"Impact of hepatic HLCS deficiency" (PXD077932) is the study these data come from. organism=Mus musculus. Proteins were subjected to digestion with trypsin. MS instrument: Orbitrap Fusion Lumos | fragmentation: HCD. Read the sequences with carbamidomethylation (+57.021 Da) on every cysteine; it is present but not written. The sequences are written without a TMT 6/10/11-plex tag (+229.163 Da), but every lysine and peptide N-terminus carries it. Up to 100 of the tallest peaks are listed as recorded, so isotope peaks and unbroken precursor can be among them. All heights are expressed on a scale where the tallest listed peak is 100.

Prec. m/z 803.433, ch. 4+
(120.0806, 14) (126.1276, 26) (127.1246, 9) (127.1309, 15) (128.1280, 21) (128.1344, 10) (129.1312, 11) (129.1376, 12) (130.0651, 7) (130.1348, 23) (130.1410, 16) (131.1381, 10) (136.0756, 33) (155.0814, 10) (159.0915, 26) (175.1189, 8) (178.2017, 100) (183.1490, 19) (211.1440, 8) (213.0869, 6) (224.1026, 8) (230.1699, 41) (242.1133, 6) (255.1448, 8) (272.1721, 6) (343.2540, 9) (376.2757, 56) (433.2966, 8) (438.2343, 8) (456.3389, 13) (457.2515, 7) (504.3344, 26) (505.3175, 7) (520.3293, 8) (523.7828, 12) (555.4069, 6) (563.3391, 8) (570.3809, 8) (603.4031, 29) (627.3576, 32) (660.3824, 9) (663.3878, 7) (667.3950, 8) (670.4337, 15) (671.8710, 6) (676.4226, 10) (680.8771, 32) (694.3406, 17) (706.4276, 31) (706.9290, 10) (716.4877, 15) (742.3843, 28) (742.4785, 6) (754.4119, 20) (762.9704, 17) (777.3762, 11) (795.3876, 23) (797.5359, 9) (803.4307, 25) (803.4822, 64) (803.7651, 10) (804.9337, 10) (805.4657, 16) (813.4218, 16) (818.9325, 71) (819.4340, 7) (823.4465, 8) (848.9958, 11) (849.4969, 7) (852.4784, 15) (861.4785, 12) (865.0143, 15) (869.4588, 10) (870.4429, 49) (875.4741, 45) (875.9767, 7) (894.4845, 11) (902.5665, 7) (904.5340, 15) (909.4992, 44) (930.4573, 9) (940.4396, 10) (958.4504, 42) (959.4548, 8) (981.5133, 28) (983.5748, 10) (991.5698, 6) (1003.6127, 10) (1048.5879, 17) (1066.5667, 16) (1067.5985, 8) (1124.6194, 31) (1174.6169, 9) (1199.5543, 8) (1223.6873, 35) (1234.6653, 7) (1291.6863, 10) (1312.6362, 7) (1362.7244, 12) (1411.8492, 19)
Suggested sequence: GYILEVYGVHFELPDLGPIGANGLANPR
Reliability: firm
Elemental formula: C146[13C]4H229N36[15N]O41 | Monoisotopic mass: 3209.7076 Da | Share of listed intensity explained: 40% | Bond coverage: 18 of 27 | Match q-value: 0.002 | Protein match: Homogentisate 1,2-dioxygenase (Hgd, O09173) | Measured neutral mass: 3209.703 Da | Residues whose order the peaks leave open: G1-I3, P14-D15, L16-G17, P18-I19, G20-N22, G23-L24, A25-N26
Labelled peaks:
* 120.0806 = immonium F
* 126.1276 = reporter
* 127.1246 = reporter
* 127.1309 = reporter
* 128.1280 = reporter
* 128.1344 = reporter
* 129.1312 = reporter
* 129.1376 = reporter
* 130.1348 = reporter
* 130.1410 = reporter
* 131.1381 = reporter
* 136.0756 = immonium Y
* 175.1189 = y(1)
* 230.1699 = whole tag
* 255.1448 = y(2)-NH3
* 272.1721 = y(2)
* 457.2515 = y(4)
* 563.3391 = b(3)
* 627.3576 = y(6)
* 671.8710 = b(10)-H2O(2+)
* 676.4226 = b(4)
* 680.8771 = b(10)(2+)
* 754.4119 = b(11)(2+)
* 803.4307 = prec(4+)
* 805.4657 = b(5)
* 818.9325 = b(12)(2+)
* 819.4340 = b(12)(2+) 13C
* 869.4588 = y(9)
* 875.4741 = b(13)(2+)
* 875.9767 = b(13)(2+) 13C
* 904.5340 = b(6)
* 981.5133 = b(15)(2+)
* 1066.5667 = b(17)(2+)
* 1067.5985 = b(7)
* 1124.6194 = b(8)
* 1223.6873 = b(9)